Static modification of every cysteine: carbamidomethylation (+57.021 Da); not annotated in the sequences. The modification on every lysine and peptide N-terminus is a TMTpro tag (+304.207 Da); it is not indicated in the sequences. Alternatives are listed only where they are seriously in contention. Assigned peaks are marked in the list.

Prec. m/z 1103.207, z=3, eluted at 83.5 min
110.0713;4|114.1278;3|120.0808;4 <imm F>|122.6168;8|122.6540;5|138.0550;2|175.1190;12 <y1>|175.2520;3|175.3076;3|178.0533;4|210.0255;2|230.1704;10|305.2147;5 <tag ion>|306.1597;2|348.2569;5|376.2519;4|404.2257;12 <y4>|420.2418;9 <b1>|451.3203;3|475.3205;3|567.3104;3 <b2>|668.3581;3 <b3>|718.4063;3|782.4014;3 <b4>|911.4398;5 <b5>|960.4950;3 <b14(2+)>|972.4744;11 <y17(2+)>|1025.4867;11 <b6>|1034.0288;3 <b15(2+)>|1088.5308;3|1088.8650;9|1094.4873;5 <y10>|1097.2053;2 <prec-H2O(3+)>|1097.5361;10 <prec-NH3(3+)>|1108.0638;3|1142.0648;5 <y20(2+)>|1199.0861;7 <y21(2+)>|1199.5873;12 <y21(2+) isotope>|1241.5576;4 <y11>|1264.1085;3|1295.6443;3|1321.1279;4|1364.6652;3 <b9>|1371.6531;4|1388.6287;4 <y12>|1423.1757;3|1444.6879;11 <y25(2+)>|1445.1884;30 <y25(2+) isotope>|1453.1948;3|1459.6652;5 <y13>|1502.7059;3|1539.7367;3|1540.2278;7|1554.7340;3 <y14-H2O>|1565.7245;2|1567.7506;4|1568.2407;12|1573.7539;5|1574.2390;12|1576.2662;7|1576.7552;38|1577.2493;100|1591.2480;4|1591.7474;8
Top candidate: DFTNENPLETRNIAFFSTNCVEGTAR (confidence 99%)
Formula: C136[13C]7H220N38[15N]2O48S
Theoretical neutral mass: 3306.5900 Da
Intensity explained: 38%
Bond coverage: 13 of 25
Protein: Sodium/potassium-transporting ATPase subunit alpha-1 (Atp1a1, Q8VDN2)
Observed mass: 3306.599 Da
Peptide ends: one end was not made by the enzyme
Order not shown by the fragments: P7-E9, T10-I13, S17-E22, G23-A25

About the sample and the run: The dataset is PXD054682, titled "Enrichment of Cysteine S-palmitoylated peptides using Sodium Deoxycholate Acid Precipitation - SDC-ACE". The study's record names Acyrthosiphon pisum and Mus musculus. The sample: material: tissue membrane protein fraction (pooled TMT mix of six tissues); tmt channels: kidney, heart, brain, liver, brown adipose tissue, white adipose tissue (2 replicates each), tissue mixture; extract: SDC-ACE enriched de-palmitoylated peptides; method: TMTpro labelling, high pH RP fractionation, Orbitrap Exploris 480, HCD; fraction: high pH fraction 05. The digesting enzyme was trypsin. MS/MS fragmentation: HCD.